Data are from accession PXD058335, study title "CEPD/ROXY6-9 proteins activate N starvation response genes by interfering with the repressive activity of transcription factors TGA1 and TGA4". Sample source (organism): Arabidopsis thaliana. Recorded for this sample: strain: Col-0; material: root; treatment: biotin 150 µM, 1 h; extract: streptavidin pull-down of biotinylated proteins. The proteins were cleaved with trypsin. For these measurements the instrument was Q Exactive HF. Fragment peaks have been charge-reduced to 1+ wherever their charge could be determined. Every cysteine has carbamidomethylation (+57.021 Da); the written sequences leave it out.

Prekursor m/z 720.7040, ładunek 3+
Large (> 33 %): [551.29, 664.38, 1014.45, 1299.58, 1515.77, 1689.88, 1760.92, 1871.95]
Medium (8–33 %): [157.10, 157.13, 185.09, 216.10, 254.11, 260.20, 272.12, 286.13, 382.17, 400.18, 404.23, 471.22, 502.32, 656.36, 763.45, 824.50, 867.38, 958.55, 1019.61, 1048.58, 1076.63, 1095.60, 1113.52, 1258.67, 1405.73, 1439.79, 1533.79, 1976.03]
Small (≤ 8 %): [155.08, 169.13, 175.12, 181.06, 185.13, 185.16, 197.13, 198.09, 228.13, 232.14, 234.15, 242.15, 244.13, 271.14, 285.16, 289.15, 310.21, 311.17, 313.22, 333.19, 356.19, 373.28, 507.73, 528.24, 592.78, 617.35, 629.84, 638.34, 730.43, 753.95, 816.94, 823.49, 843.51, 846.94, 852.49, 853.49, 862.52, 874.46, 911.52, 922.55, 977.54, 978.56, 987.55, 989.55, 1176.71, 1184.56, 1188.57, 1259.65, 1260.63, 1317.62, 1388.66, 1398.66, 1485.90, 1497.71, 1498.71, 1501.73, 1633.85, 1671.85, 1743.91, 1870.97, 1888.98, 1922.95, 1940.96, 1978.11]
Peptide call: [Formyl]-GVSQAGVQFYHDLIDELIK
Chance of being right: 85%
Alternative assignments: -
Mass error: +0.1 ppm | Intensity explained: 53% | Neutral mass: 2159.090 Da | Order not shown by the fragments: G1-V2, I18-K19
Marked peaks: 157.10 is a2 | 185.09 is b2 | 198.09 is int SQ-H2O | 216.10 is int SQ | 228.13 is int VQ | 244.13 is a3 | 254.11 is b3-H2O | 260.20 is y2 | 272.12 is b3 | 285.16 is int GVQ | 356.19 is int QAGV | 373.28 is y3 | 382.17 is b4-H2O | 400.18 is b4 | 471.22 is b5 | 502.32 is y4 | 528.24 is b6 | 592.78 is b11-H2O++ | 617.35 is y5 | 629.84 is y10++ | 730.43 is y6 | 816.94 is y13++ | 843.51 is y7 | 958.55 is y8 | 1095.60 is y9 | 1184.56 is b11-H2O | 1258.67 is y10 | 1299.58 is b12-H2O | 1405.73 is y11 | 1533.79 is y12 | 1689.88 is y14 | 1743.91 is y15-NH3 | 1760.92 is y15 | 1870.97 is y16-H2O | 1871.95 is y16-NH3 | 1888.98 is y16 | 1976.03 is y17